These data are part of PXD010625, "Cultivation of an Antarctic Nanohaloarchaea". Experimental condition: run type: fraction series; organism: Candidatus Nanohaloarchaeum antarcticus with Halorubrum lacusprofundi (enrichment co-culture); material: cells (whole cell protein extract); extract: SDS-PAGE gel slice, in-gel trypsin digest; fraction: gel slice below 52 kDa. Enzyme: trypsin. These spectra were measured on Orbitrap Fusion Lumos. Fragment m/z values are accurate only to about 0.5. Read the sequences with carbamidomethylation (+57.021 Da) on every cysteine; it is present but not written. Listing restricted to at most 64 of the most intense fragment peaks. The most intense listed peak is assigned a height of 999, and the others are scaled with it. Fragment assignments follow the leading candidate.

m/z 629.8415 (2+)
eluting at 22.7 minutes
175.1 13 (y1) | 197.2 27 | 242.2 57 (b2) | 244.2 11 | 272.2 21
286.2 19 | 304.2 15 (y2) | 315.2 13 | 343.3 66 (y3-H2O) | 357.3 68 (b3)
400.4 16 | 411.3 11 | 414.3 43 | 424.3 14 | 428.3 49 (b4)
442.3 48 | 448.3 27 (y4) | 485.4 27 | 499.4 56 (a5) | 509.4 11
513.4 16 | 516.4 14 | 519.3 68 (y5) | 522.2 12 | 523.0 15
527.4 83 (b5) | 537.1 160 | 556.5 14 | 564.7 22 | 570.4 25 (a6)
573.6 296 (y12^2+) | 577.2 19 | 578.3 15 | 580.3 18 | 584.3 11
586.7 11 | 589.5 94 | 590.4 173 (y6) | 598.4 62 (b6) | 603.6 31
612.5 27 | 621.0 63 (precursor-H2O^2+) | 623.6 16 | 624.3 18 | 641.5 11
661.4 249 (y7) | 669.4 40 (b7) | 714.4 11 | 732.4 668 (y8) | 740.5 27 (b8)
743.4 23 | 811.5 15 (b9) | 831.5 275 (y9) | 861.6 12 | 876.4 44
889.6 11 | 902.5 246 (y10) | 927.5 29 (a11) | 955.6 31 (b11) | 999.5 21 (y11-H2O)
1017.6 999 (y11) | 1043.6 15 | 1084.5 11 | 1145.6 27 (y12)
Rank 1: IKDAVAAAASGER (almost certain, 99%)
Formula: C52H91N17O19
Calculated monoisotopic mass: 1257.6677 Da
Mass error: +0.6 ppm
Intensity explained: 80%
Bond coverage: 11 of 12
Neutral mass: 1257.668 Da
Specificity: one end was not made by the enzyme